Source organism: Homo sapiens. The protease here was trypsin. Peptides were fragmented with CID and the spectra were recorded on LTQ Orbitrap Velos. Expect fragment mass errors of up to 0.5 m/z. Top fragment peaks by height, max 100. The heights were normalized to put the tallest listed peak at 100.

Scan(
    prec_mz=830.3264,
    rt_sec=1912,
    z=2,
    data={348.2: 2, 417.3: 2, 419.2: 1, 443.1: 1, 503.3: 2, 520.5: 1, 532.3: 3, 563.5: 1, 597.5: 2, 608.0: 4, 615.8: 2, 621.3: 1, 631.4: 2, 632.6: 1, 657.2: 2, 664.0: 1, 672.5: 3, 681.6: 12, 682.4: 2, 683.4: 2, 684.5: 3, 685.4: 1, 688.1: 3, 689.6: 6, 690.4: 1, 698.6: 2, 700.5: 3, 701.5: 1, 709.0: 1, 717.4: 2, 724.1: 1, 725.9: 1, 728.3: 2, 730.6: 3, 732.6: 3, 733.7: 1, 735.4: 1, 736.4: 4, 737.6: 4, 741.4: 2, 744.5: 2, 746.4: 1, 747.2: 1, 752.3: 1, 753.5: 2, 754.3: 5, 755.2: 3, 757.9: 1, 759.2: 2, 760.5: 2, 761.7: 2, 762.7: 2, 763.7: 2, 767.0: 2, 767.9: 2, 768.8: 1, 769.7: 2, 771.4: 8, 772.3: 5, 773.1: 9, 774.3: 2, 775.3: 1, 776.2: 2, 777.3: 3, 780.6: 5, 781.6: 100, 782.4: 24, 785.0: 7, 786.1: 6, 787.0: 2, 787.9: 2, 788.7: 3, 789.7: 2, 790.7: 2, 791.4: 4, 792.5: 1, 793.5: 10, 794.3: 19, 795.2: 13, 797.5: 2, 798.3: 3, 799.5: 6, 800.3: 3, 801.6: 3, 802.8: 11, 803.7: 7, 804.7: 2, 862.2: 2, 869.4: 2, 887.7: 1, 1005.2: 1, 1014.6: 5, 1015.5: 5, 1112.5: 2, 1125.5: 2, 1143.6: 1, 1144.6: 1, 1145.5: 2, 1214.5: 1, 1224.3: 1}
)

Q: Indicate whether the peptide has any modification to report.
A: Yes. To report: phosphorylation on Y6 and phosphorylation on S8.

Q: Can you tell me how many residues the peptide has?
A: Residues: 13.

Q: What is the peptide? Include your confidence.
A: AEFAEY[Phospho]AS[Phospho]VDRNK
Probability correct: 0.99

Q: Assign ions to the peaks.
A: 417.3 y3, 532.3 y4, 798.3 y6, 869.4 y7, 1112.5 y8, 348.2 b3, 791.4 b6, 771.4 y7-H3PO4, 681.6 y11-H3PO4 2+, 773.1 b6-H2O, 1145.5 b10-H3PO4, 781.6 precursor-H3PO4 2+, 772.3 y7-H3PO4 iso1, 774.3 b6-H2O iso1, 792.5 b6 iso1

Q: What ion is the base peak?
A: mz=781.6; ion=precursor-H3PO4 2+; description=the whole peptide after loss of phosphoric acid

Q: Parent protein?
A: Phosphoprotein associated with glycosphingolipid-enriched microdomains 1 (PAG1, Q9NWQ8), residues 222 to 234.